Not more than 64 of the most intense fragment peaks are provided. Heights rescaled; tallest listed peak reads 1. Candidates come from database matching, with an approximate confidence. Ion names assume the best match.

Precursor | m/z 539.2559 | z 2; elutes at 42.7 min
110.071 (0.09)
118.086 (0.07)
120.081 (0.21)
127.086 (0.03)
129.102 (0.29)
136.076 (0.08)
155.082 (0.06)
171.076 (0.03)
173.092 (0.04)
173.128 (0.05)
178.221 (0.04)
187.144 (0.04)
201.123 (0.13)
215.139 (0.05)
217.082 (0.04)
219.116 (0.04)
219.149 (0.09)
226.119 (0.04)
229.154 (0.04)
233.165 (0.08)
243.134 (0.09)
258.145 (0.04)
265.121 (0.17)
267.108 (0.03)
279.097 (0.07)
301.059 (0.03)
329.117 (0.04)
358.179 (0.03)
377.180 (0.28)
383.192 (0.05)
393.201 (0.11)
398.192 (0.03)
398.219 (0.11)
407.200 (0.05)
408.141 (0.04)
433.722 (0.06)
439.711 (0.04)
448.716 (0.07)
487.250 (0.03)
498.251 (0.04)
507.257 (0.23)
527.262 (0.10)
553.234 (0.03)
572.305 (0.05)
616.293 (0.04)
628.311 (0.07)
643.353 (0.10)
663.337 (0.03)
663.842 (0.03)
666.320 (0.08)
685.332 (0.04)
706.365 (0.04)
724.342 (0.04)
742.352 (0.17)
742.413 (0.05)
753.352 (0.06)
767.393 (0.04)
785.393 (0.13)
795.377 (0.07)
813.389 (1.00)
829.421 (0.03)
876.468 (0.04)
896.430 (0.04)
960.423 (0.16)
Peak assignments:
ion	m/z
y1	118.09
y2	265.12
b3	398.22
b4	527.26
b5	628.31
b6	685.33
b7	742.35
b8	813.39
b8 2+	407.20
b9	960.42
y2-CH4SO	201.12
y6-CH4SO	487.25
y7-CH4SO	616.29
y8-CH4SO	753.35
b7-H2O	724.34
b8-H2O	795.38
b8-H2O 2+	398.19
b9-CH4SO	896.43
a2	233.17
a8	785.39
parent-CH4SO 2+	507.26
internal-HE	267.11
Imm-H	110.07
Imm-F	120.08
Candidate sequences:
* FLHETGGAM(ox)V (confident, 99%)
Formula: C47H72N12O15S
Monoisotopic mass: 1076.4961 Da
Precursor mass error: +1.1 ppm
Share of listed intensity explained: 56%
Bonds covered: 7 of 9
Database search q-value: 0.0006
Protein match: Sodium/hydrogen exchanger 9 (SLC9A9, Q8IVB4)
Protein positions: 48-57
Taxon: Homo sapiens
Order not shown by the fragments: F1-H3

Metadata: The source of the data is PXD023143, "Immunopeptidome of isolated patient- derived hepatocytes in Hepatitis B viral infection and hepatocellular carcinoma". Organism: Homo sapiens. The sample: extract: HLA-I bound peptides (immunoprecipitation). The peptides were analyzed without enzymatic digestion. Peptides were fragmented with HCD and the spectra were recorded on Orbitrap Fusion Lumos.